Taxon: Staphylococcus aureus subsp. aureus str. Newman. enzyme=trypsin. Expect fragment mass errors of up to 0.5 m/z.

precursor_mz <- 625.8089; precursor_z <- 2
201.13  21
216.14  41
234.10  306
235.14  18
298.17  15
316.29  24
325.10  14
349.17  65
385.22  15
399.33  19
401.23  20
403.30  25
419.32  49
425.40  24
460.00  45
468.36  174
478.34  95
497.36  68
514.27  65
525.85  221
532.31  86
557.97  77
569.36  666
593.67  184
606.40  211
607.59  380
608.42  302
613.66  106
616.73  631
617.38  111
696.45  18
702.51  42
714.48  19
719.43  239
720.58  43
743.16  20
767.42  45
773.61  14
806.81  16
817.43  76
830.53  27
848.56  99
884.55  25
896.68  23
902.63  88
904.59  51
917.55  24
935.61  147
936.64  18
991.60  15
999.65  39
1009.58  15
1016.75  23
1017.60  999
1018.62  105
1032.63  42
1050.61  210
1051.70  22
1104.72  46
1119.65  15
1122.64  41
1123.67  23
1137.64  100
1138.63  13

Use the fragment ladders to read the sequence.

The 2+ precursor ion, m/z 625.8089, has neutral mass 1249.603 Da.

Start at 19.018 (water plus a proton) and follow the y series from the C-terminus:
y2 234.10: +215.08 = a gap that may be K/Q + S, or N + T (this step gives no order)
y3 349.17: +115.07 = D
y4 478.34: +129.17 = E
y5 606.40: +128.06 = K/Q
y6 719.43: +113.03 = L/I
y7 848.56: +129.13 = E
y8 935.61: +87.05 = S
y9 1050.61: +115.00 = D
y10 1137.64: +87.03 = S
From the final y ion to the whole peptide (MH+): 112.97 = L/I

b series, reading in from the N-terminus, initial value a proton (1.007):
b2 201.13: +200.12 = a gap that may be A + E, or L/I + S, or T + V (this step gives no order)
b3 316.29: +115.16 = D
b4 403.30: +87.01 = S
b5 532.31: +129.01 = E
b? 902.63: +370.32 = a gap of unknown composition
b? 1017.60: +114.97 = D
b? 1104.72: +87.12 = S
Last b ion to MH+ minus water: 127.88 = K/Q

Matched peptide: ISDSEIKEDSK. Calculated mass: 1249.604 Da. Note that the steps do not separate L from I or K from Q.

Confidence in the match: secure, 99%
Fragment annotation: b2 = 201.13 | y2 = 234.10 | b3 = 316.29 | y3 = 349.17 | b4 = 403.30 | y8(2+) = 468.36 | y4 = 478.34 | b5-18 = 514.27 | y9(2+) = 525.85 | b5 = 532.31 | y10(2+) = 569.36 | y5 = 606.40 | prec-18(2+) = 616.73 | y6-17 = 702.51 | y6 = 719.43 | y6 isotope = 720.58 | y7-18 = 830.53 | y7 = 848.56 | b8-18 = 884.55 | b8 = 902.63 | y8-18 = 917.55 | y8 = 935.61 | y8 isotope = 936.64 | b9-18 = 999.65 | b9 = 1017.60 | b9 isotope = 1018.62 | y9-18 = 1032.63 | y9 = 1050.61 | y9 isotope = 1051.70 | b10 = 1104.72 | y10-18 = 1119.65 | y10 = 1137.64 | y10 isotope = 1138.63